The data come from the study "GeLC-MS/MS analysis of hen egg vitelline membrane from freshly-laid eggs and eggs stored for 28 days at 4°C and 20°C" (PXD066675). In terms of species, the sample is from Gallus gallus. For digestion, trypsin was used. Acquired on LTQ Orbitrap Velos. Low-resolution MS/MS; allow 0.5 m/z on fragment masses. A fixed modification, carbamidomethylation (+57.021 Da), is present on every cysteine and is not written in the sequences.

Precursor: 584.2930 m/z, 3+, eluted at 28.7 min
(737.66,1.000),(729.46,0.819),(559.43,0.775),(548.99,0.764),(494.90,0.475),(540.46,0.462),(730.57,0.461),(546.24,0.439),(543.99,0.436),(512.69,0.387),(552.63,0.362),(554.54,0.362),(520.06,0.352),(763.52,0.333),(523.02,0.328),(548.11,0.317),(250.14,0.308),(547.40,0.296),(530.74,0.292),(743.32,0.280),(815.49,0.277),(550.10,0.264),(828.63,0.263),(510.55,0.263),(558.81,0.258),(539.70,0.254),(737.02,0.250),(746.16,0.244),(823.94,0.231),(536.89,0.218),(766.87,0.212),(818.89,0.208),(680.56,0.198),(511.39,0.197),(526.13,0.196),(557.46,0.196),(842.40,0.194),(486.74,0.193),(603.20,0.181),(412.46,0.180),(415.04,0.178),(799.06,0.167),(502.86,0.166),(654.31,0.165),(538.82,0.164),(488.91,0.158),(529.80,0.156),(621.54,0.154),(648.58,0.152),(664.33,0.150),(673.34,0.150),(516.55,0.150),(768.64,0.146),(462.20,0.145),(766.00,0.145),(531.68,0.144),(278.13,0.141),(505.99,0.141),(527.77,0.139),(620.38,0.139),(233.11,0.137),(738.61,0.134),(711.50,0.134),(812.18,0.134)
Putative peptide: NYDRVN[Deamidated]CVGLFHKK - 90%
Formula: C77H119N23O22S
Calculated mass: 1749.8621 Da
Intensity explained: 35%
Bond coverage: 8 of 13
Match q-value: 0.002
Protein: Chicken beta-microseminoprotein-like 3 (A0A8M0FGD4)
Residues: 51-64
Neutral mass: 1749.857 Da
Ions assigned:
(737.66,1.000) = y_12^2+,(729.46,0.819) = y_6,(559.43,0.775) = y_4,(548.99,0.764) = ?,(494.90,0.475) = y_8^2+,(540.46,0.462) = b_9^2+,(730.57,0.461) = y_6 M+1,(546.24,0.439) = ?,(543.99,0.436) = ?,(512.69,0.387) = ?,(552.63,0.362) = y_9^2+,(554.54,0.362) = ?,(520.06,0.352) = ?,(763.52,0.333) = b_6,(523.02,0.328) = ?,(548.11,0.317) = ?,(250.14,0.308) = a_2,(547.40,0.296) = ?,(530.74,0.292) = ?,(743.32,0.280) = ?,(815.49,0.277) = ?,(550.10,0.264) = ?,(828.63,0.263) = y_7,(510.55,0.263) = ?,(558.81,0.258) = ?,(539.70,0.254) = ?,(737.02,0.250) = ?,(746.16,0.244) = ?,(823.94,0.231) = ?,(536.89,0.218) = ?,(766.87,0.212) = ?,(818.89,0.208) = ?,(680.56,0.198) = ?,(511.39,0.197) = ?,(526.13,0.196) = ?,(557.46,0.196) = ?,(842.40,0.194) = ?,(486.74,0.193) = ?,(603.20,0.181) = ?,(412.46,0.180) = y_3,(415.04,0.178) = y_7^2+,(799.06,0.167) = ?,(502.86,0.166) = ?,(654.31,0.165) = ?,(538.82,0.164) = ?,(488.91,0.158) = ?,(529.80,0.156) = ?,(621.54,0.154) = ?,(648.58,0.152) = ?,(664.33,0.150) = ?,(673.34,0.150) = ?,(516.55,0.150) = ?,(768.64,0.146) = ?,(462.20,0.145) = b_7^2+,(766.00,0.145) = ?,(531.68,0.144) = ?,(278.13,0.141) = b_2,(505.99,0.141) = ?,(527.77,0.139) = ?,(620.38,0.139) = ?,(233.11,0.137) = ?,(738.61,0.134) = ?,(711.50,0.134) = y_6-H2O,(812.18,0.134) = ?